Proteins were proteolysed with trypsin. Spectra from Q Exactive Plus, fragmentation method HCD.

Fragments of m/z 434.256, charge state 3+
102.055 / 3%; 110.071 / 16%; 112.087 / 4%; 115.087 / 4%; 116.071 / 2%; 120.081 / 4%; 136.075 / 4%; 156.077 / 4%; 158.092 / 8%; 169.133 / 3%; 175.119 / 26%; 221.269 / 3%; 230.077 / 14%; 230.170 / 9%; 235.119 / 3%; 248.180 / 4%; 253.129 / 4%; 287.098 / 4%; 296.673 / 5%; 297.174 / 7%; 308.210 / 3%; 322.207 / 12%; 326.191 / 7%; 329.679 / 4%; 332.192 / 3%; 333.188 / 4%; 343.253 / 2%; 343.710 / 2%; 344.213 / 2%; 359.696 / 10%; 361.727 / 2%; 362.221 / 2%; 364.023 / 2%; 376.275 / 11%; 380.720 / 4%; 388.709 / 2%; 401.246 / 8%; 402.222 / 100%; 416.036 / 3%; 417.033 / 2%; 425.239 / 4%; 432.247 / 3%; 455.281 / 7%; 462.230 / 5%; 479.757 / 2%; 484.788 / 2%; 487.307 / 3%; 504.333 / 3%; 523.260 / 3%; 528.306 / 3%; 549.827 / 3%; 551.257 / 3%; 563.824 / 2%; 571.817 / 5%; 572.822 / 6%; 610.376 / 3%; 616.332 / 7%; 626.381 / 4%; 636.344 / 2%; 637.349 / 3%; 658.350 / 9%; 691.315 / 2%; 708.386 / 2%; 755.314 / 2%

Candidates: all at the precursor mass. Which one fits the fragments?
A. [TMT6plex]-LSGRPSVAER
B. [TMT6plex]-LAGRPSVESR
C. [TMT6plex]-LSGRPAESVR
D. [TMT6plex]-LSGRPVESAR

[TMT6plex]-LSGRPVESAR, candidate D. In terms of matched b and y ions, the counts are 8 for A, 4 for B, 8 for C and 12 for D.

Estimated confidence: 0.99
Peak labels: {"y1": 175.119, "b4^2+": 322.207, "whole tag": 230.170, "y6": 658.350, "y1-NH3": 158.092, "y4": 462.230, "b4-NH3": 626.381, "imm(R-NH3)": 112.087, "y3": 333.188, "y6^2+": 329.679, "b8^2+": 528.306, "imm(E)": 102.055, "b3": 487.307, "b9^2+": 563.824, "b7^2+": 484.788, "b1": 343.253, "y9^2+": 479.757, "b5-NH3^2+": 362.221, "b5-H2O^2+": 361.727}